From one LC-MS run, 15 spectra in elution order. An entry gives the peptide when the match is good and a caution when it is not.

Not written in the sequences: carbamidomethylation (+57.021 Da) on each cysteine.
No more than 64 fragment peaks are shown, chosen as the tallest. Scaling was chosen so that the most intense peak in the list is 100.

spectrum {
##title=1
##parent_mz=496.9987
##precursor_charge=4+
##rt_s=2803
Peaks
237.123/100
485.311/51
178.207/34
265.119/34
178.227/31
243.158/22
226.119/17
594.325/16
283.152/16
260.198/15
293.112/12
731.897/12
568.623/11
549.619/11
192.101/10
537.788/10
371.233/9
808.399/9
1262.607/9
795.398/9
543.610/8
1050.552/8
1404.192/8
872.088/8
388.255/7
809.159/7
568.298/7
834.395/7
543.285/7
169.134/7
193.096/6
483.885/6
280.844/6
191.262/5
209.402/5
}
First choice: TYEEGLK[GG]HEANNPQLK [0.90]
Mods: a diglycine remnant of ubiquitin on K7
Precursor mass error: +0.3 ppm
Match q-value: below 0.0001
Taxon: Homo sapiens
Measured neutral mass: 1983.966 Da
Explained peaks: 260.198 is y2, 388.255 is y3, 485.311 is y4, 243.158 is y4^2, 731.897 is y12^2, 265.119 is b2, 371.233 is y3-NH3, 237.123 is a2, 226.119 is int. PQ, 293.112 is int. YE

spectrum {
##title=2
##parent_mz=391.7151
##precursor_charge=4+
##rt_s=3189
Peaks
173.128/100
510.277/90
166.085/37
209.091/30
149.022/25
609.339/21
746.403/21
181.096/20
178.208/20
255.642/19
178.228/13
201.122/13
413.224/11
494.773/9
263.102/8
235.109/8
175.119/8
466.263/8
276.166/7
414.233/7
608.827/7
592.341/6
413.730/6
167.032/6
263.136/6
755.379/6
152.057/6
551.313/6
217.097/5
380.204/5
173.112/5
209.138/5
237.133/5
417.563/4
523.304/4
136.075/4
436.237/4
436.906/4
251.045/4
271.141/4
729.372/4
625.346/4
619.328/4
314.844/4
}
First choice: SIFDLK[GG]HVPHTR [0.99]
Mods: a diglycine remnant of ubiquitin on K6
Precursor mass error: -0.3 ppm
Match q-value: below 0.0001
Taxon: Homo sapiens
Measured neutral mass: 1562.831 Da
Explained peaks: 175.119 is y1, 276.166 is y2, 413.224 is y3, 510.277 is y4, 255.642 is y4^2, 609.339 is y5, 746.403 is y6, 494.773 is y7^2, 551.313 is y8^2, 608.827 is y9^2, 201.122 is b2, 729.372 is y6-NH3, 173.128 is a2, 209.138 is int. HV-CO, 237.133 is int. HV, 263.102 is int. FD, 380.204 is int. K[GG]H

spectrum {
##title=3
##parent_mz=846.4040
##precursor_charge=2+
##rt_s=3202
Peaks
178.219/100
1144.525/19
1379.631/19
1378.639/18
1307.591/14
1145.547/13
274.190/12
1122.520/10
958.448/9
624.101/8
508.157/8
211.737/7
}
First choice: K[GG]AAYWEEEPAEVR [0.90]
Mods: a diglycine remnant of ubiquitin on K1
Precursor mass error: -1.0 ppm
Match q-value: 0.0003
Taxon: Homo sapiens
Measured neutral mass: 1690.793 Da
Explained peaks: 274.190 is y2, 958.448 is y8, 1144.525 is y9, 1307.591 is y10, 1378.639 is y11, 1379.631 is y11 M+1

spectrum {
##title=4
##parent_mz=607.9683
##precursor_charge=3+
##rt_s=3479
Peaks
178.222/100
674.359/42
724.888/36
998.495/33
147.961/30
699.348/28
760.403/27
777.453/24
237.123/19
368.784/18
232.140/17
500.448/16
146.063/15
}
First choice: [Acetyl]-MEATGTDEVDKLK[GG]TK [0.25]; else [Acetyl]-MEATGTDEVDKLKTK[GG] [0.20]; else [Acetyl]-MEATGTDEVDK[GG]LKTK [0.15]
Same sequence; the site is what is uncertain.
Measured neutral mass: 1820.883 Da
Explained peaks (top candidate): 674.359 is y11^2, 724.888 is y12^2, 760.403 is y13^2, 146.063 is a1

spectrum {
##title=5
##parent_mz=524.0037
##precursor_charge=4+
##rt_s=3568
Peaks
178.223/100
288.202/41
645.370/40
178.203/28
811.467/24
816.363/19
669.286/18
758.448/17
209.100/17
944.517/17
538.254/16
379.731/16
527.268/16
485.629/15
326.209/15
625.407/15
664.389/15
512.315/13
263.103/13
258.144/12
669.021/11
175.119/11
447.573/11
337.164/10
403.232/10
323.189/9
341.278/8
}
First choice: AHQLVHEGYK[GG]FMFDEK [0.90]
Mods: a diglycine remnant of ubiquitin on K10
Precursor mass error: +1.0 ppm
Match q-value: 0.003
Taxon: Homo sapiens
Measured neutral mass: 2091.986 Da
Explained peaks: 538.254 is y4, 669.286 is y5, 816.363 is y6, 209.100 is b2, 337.164 is b3, 258.144 is y2-H2O

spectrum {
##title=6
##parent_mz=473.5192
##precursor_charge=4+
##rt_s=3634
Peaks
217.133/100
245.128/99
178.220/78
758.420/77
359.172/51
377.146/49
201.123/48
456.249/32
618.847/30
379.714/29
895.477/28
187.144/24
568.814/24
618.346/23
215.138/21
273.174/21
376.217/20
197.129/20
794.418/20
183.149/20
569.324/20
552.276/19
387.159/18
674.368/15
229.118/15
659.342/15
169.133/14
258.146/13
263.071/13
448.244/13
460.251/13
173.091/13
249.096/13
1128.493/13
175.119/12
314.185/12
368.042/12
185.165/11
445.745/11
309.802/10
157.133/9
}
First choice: LTAK[GG]QVLQHPWVTQK [0.90]
Mods: a diglycine remnant of ubiquitin on K4
Precursor mass error: +0.1 ppm
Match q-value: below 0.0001
Taxon: Homo sapiens
Measured neutral mass: 1890.048 Da
Explained peaks: 376.217 is y3, 758.420 is y6, 379.714 is y6^2, 895.477 is y7, 448.244 is y7^2, 568.814 is y9^2, 618.346 is y10^2, 215.138 is b2, 258.146 is y2-NH3, 197.129 is b2-H2O, 187.144 is a2, 618.847 is y10^2 M+1

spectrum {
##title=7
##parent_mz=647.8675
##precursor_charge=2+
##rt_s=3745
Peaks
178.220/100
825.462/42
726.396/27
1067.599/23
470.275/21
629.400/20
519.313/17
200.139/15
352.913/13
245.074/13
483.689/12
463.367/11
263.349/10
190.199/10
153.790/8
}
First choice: NLK[GG]VLYQFR [0.90]
Mods: a diglycine remnant of ubiquitin on K3
Precursor mass error: +0.8 ppm
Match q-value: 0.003
Taxon: Homo sapiens
Measured neutral mass: 1293.720 Da
Explained peaks: 726.396 is y5, 825.462 is y6, 1067.599 is y7, 470.275 is b3, 200.139 is a2

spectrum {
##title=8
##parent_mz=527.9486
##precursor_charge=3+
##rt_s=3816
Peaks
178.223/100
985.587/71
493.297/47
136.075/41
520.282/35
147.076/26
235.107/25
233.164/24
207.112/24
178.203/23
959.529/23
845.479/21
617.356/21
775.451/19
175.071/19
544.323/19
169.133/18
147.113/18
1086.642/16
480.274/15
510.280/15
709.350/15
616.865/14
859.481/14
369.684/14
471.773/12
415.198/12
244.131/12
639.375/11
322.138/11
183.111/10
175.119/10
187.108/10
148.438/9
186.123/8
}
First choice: SSSAYTPLK[GG]CILK [0.65]; else SSSAYTPLKCILK[GG] [0.20]
Same sequence; the site is what is uncertain.
Taxon: Homo sapiens
Measured neutral mass: 1580.824 Da
Explained peaks (top candidate): 147.113 is y1, 775.451 is y5, 985.587 is y7, 493.297 is y7^2, 1086.642 is y8, 175.071 is b2, 147.076 is a2, 322.138 is int. SAY, 136.075 is immonium Y

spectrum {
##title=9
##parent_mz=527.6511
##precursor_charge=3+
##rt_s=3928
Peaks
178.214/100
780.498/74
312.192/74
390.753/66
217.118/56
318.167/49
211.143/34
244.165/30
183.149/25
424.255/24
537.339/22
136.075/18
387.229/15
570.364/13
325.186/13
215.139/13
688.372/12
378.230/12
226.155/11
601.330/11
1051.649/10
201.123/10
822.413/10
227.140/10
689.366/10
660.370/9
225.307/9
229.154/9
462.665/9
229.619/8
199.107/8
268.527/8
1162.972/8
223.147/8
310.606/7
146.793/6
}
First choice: ISSK[GG]TGIPLNVLPK [0.90]
Mods: a diglycine remnant of ubiquitin on K4
Precursor mass error: +1.1 ppm
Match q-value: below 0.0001
Taxon: Homo sapiens
Measured neutral mass: 1579.931 Da
Explained peaks: 244.165 is y2, 570.364 is y5, 780.498 is y7, 390.753 is y7^2, 1051.649 is y10, 201.123 is b2, 688.372 is b6, 226.155 is y2-H2O, 227.140 is y2-NH3, 660.370 is a6, 325.186 is int. PLN, 424.255 is int. PLNV, 537.339 is int. PLNVL

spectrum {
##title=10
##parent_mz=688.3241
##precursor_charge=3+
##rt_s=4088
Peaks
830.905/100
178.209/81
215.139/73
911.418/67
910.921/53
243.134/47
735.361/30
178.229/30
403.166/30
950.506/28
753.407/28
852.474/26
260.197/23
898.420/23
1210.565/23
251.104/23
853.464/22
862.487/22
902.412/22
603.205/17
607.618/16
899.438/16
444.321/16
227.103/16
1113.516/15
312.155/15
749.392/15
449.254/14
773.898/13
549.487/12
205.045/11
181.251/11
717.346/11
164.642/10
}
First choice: LECPETDCEK[GG]GWALLK [0.85]; else LECPETDCEKGWALLK[GG] [0.05]
Same sequence; the site is what is uncertain.
Mods: a diglycine remnant of ubiquitin on K10
Precursor mass error: +0.2 ppm
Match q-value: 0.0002
Taxon: Homo sapiens
Measured neutral mass: 2061.950 Da
Explained peaks (top candidate): 260.197 is y2, 444.321 is y4, 830.905 is y13^2, 910.921 is y14^2, 607.618 is y14^3, 243.134 is b2, 403.166 is b3, 902.412 is y14-NH3^2, 215.139 is a2, 603.205 is int. PETDC, 911.418 is y14^2 M+1

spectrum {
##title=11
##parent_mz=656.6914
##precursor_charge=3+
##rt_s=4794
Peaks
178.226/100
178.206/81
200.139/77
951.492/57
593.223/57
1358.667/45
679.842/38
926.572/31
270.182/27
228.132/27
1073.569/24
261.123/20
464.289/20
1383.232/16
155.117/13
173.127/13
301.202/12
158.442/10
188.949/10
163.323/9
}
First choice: NIIGVIPYFPYSK[GG]QSK [0.50]; else NIIGVIPYFPYSKQSK[GG] [0.10]
Same sequence; the site is what is uncertain.
Measured neutral mass: 1967.052 Da
Explained peaks (top candidate): 951.492 is y7, 1358.667 is y10, 679.842 is y10^2, 228.132 is b2, 200.139 is a2, 270.182 is int. IGV

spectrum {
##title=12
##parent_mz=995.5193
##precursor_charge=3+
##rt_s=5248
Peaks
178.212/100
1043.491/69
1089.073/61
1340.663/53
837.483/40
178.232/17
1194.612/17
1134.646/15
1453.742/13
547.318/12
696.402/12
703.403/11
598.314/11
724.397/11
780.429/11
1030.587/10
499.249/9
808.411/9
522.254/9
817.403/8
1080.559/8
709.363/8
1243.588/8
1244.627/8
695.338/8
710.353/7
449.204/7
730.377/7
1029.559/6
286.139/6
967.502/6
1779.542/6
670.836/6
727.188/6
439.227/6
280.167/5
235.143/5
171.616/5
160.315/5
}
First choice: YVDGLFLPPSK[GG]TVLPTVPESPEEEVK [0.90]
Mods: a diglycine remnant of ubiquitin on K11
Precursor mass error: -2.3 ppm
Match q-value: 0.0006
Taxon: Homo sapiens
Measured neutral mass: 2983.536 Da
Explained peaks: 817.403 is y7, 1043.491 is y9, 522.254 is y9^2, 1243.588 is y11, 1340.663 is y12, 670.836 is y12^2, 1453.742 is y13, 1089.073 is y19^2, 695.338 is b6, 808.411 is b7, 1080.559 is y19-NH3^2, 235.143 is a2, 780.429 is a7, 286.139 is int. DGL, 724.397 is int. PPSK[GG]TV

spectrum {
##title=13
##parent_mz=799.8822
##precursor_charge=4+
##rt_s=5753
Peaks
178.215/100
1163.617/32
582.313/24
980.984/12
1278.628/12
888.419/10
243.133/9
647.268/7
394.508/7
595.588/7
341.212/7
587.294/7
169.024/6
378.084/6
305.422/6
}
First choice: MSNWQGAIDSCLEALELDPSNTK[GG]ALYR [0.60]
Measured neutral mass: 3195.500 Da
Explained peaks: 1163.617 is y9, 582.313 is y9^2, 1278.628 is y10, 647.268 is b5, 888.419 is b8

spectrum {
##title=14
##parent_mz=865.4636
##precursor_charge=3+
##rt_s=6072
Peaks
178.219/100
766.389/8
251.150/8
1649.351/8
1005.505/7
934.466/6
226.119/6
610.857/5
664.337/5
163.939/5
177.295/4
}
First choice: HLVMGDIPAAVNAFQEAASLLGK[GG]K [0.55]
Measured neutral mass: 2593.369 Da
Explained peaks: 251.150 is b2, 766.389 is b7, 934.466 is b9, 1005.505 is b10

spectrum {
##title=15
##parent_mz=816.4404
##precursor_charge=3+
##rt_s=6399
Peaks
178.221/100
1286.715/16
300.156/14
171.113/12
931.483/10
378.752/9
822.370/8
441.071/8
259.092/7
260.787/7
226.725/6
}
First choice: AVEIEELTYIIK[GG]QDINSLNK [0.60]
Measured neutral mass: 2446.299 Da
Explained peaks: 931.483 is y8, 1286.715 is y10, 171.113 is b2, 300.156 is b3

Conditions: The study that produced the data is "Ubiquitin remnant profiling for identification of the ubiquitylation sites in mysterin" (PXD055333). Organism of origin: Homo sapiens. Sample conditions: strain: HEK293T; material: cells; genotype: mysterin wild type overexpression; extract: K-ε-GG ubiquitin remnant peptide enrichment. The protein sample was treated with trypsin for digestion. The peptide ions were fragmented by HCD; the mass spectrometer was Orbitrap Fusion Lumos.